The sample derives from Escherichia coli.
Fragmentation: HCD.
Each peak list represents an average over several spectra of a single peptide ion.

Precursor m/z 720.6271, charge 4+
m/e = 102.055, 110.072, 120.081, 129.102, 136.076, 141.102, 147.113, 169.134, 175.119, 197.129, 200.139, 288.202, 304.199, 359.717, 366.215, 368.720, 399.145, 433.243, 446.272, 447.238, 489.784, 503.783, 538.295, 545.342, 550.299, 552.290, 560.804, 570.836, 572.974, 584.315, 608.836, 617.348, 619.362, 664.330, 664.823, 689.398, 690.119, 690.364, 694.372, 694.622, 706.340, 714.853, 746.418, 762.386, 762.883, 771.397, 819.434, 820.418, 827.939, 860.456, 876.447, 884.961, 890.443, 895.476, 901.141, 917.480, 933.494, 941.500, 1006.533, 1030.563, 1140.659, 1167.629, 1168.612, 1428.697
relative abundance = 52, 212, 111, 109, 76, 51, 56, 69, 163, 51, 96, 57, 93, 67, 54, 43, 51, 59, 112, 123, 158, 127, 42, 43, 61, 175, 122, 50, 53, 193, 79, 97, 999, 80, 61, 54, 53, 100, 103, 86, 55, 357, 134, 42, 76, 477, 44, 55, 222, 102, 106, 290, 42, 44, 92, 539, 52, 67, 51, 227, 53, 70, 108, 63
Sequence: [+57.0215]-MLNKPVEELNIITC[+57.0215]HLGNGGSVSAIR
Est. probability: 50%
Other contenders: M[+57.0215]LNKPVEELNIITC[+57.0215]HLGNGGSVSAIR (confidence 40%)
Positional isomers that this scan does not fully resolve.
Protein match: Acetate kinase (ackA, P0A6A3) | Position in protein: 196-221
Marked peaks under the best match:
102.055,imm E
110.072,imm H
169.134,internal PV-CO
175.119,y1
197.129,internal PV
288.202,y2
399.145,internal TC[+57.0215]H
446.272,y4
545.342,y5
552.290,y16(3+)
584.315,y12(2+)
664.330,y13(2+)
664.823,y13(2+) M+1
689.398,y7
706.340,y14-NH3(2+)
714.853,y14(2+)
746.418,y8
762.386,y15-H2O(2+)
762.883,y15-NH3(2+)
771.397,y15(2+)
819.434,y16-NH3(2+)
827.939,y16(2+)
860.456,y9
876.447,y17-NH3(2+)
884.961,y17(2+)
917.480,y10
941.500,y18(2+)
1030.563,y11
1167.629,y12
1168.612,y22(2+)
1428.697,y14